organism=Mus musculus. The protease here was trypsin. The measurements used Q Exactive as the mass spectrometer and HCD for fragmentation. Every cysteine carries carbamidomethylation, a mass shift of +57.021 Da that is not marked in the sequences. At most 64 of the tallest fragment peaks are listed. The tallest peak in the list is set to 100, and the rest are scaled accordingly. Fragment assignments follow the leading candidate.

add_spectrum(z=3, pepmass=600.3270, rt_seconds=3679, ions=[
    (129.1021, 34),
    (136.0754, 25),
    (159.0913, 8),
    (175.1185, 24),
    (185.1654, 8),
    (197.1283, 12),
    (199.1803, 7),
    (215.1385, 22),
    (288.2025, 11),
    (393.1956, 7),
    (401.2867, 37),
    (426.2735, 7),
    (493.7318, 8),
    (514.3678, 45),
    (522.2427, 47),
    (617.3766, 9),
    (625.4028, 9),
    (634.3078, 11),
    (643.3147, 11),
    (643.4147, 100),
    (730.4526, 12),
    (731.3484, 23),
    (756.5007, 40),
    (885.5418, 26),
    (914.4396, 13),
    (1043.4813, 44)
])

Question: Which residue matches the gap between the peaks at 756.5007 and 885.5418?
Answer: Taking the difference yields 129.0411, in agreement with glutamate (E), residue mass 129.0426.

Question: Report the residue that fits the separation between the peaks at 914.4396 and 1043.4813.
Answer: Here the gap is 129.0417, a match for glutamate (E) with its residue mass of 129.0426.

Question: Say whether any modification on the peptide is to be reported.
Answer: Yes. Mods: a diglycine remnant of ubiquitin on K2.

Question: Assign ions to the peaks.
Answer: 643.4147 [y5], 522.2427 [b8++], 514.3678 [y4], 1043.4813 [b8], 756.5007 [y6], 401.2867 [y3], 885.5418 [y7], 175.1185 [y1], 914.4396 [b7], 643.3147 [b10++], 634.3078 [b10-H2O++], 288.2025 [y2], 625.4028 [y5-H2O], 393.1956 [b6++]

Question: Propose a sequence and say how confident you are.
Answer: SK(gg)RDPSEEIEILLR
P(correct): 99%

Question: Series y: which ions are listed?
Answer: y1, y2, y3, y4, y5, y6 and y7.

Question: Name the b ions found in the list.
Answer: b6, b7, b8 and b10.